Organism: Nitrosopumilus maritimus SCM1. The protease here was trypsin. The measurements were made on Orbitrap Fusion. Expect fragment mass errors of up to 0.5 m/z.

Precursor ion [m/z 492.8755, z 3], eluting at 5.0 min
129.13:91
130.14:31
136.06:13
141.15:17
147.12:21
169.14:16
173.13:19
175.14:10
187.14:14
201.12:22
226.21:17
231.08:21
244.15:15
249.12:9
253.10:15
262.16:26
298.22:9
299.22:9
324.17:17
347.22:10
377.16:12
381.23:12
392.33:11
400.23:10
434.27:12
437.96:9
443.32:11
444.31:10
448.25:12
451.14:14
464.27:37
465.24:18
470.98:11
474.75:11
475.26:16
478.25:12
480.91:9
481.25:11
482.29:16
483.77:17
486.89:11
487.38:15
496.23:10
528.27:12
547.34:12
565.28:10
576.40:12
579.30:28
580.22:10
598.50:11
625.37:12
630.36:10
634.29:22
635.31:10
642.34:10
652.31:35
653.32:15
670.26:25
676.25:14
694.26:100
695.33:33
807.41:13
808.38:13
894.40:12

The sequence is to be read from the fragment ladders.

Precursor (3+) at m/z 492.8755: neutral mass 1475.605 Da.

y-ion series, C-terminus onward, starting at 19.018 (water plus a proton):
y1 147.12: +128.10 = K/Q
y2 262.16: +115.04 = D
y3 377.16: +115.00 = D
y4 464.27: +87.11 = S
y5 579.30: +115.03 = D
y6 694.26: +114.96 = D
y7 807.41: +113.15 = L/I
y8 894.40: +86.99 = S
MH+ - last y ion: 582.21 = a gap, not read here

Beginning at a proton (1.007), read the b ions from the N-terminus:
b2 253.10: +252.09 = perhaps D + H (order unknown)
b3 324.17: +71.07 = A
b4 381.23: +57.06 = G
b5 482.29: +101.06 = T
b7 670.26: +187.97 = perhaps G + M, or S + T (order unknown)

Given the precursor mass, the b ion at 482.29 and the y ion at 894.40 break bonds that are 100.93 apart: T

From these steps alone: [gap 252.09]AGTTSLDDSDD(K/Q). L is written for L/I.

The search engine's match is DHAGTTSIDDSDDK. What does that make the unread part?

The gap of 252.09 is DH, calculated 252.086.
Peptide mass: 1475.601 Da (calculated).

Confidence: very high
Fragment matches: 147.12 is y1, 262.16 is y2, 377.16 is y3, 464.27 is y4, 579.30 is y5, 694.26 is y6, 807.41 is y7, 894.40 is y8, 253.10 is b2, 324.17 is b3, 381.23 is b4, 482.29 is b5, 670.26 is b7, 392.33 is b8++, 129.13 is y1-H2O, 244.15 is y2-H2O, 676.25 is y6-H2O, 565.28 is b6-H2O, 652.31 is b7-H2O, 486.89 is parent-H2O+++, 580.22 is y5 iso1, 653.32 is b7-H2O iso1, 695.33 is y6 iso1